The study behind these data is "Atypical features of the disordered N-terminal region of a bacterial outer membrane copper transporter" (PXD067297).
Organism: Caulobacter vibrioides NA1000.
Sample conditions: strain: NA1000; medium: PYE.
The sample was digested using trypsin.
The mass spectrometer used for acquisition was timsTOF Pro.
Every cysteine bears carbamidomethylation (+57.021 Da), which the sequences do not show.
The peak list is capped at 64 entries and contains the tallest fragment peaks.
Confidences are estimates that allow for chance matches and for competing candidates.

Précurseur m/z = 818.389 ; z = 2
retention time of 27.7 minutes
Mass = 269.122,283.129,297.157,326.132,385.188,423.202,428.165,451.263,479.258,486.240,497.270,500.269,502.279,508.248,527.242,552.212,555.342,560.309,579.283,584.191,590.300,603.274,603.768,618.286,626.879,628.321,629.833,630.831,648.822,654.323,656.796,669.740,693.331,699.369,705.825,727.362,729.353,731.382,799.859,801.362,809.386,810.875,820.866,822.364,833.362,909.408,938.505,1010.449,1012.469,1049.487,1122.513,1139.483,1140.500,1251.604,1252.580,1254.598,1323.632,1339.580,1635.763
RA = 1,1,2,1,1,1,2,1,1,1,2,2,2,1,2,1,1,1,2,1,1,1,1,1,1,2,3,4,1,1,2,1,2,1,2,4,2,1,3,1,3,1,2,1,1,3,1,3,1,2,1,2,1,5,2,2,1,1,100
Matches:
#1 PGAASLETSENADAFR, 0.99
Mods: none
Calculated monoisotopic mass: 1634.7536 Da
Backbone bonds with an ion: 10 of 15
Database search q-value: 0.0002
From protein: Uncharacterized protein (CCNA_03966, A0A0H3IZJ1)
Taxon: Caulobacter vibrioides
Precursor neutral mass: 1634.763 Da
Residues the ladder does not order: P1-A3, D13-R16
Fragment ions: 508.25 y4, 579.28 y5, 693.33 y6, 822.36 y7, 909.41 y8, 1010.45 y9, 1139.48 y10, 1252.58 y11, 705.83 y13^2+, 297.16 b4, 497.27 b6, 727.36 b8, 618.29 y11-17^2+, 479.26 b6-18, 809.39 precursor-18^2+, 1635.76 precursor